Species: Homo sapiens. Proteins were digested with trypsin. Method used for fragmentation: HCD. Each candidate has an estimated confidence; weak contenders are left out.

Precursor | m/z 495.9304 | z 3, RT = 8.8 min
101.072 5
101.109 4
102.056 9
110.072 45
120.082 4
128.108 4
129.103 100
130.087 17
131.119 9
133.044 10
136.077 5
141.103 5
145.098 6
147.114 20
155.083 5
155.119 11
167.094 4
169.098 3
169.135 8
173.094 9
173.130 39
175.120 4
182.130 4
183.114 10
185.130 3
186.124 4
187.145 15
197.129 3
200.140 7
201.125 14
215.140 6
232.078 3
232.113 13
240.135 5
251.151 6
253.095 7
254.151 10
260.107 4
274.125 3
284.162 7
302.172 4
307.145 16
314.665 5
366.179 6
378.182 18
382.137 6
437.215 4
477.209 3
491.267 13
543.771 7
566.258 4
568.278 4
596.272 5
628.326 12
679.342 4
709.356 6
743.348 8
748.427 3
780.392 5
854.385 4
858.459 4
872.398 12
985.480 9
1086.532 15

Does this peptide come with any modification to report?
Yes: carbamidomethylation on C12.

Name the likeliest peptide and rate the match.
  KATVTLEDHLAC(cam)K [high, 99%]

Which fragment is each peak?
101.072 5 ?
101.109 4 a1
102.056 9 immonium E
110.072 45 immonium H
120.082 4 ?
128.108 4 ?
129.103 100 y1-18
130.087 17 y1-17
131.119 9 ?
133.044 10 immonium C(cam)
136.077 5 ?
141.103 5 ?
145.098 6 ?
147.114 20 y1
155.083 5 ?
155.119 11 ?
167.094 4 ?
169.098 3 ?
169.135 8 ?
173.094 9 ?
173.130 39 ?
175.120 4 ?
182.130 4 b2-18
183.114 10 b2-17
185.130 3 ?
186.124 4 ?
187.145 15 ?
197.129 3 ?
200.140 7 b2
201.125 14 ?
215.140 6 ?
232.078 3 ?
232.113 13 ?
240.135 5 ?
251.151 6 ?
253.095 7 ?
254.151 10 ?
260.107 4 ?
274.125 3 ?
284.162 7 b3-17
302.172 4 internal TVT
307.145 16 y2
314.665 5 y5^2
366.179 6 internal DHL
378.182 18 y3
382.137 6 internal EDH
437.215 4 internal DHLA
477.209 3 ?
491.267 13 y4
543.771 7 y9^2
566.258 4 ?
568.278 4 ?
596.272 5 ?
628.326 12 y5
679.342 4 y12^2
709.356 6 ?
743.348 8 y6
748.427 3 ?
780.392 5 ?
854.385 4 y7-18
858.459 4 b8
872.398 12 y7
985.480 9 y8
1086.532 15 y9

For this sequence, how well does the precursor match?
Calculation gives m/z 495.9292, hence an error of +2.5 ppm.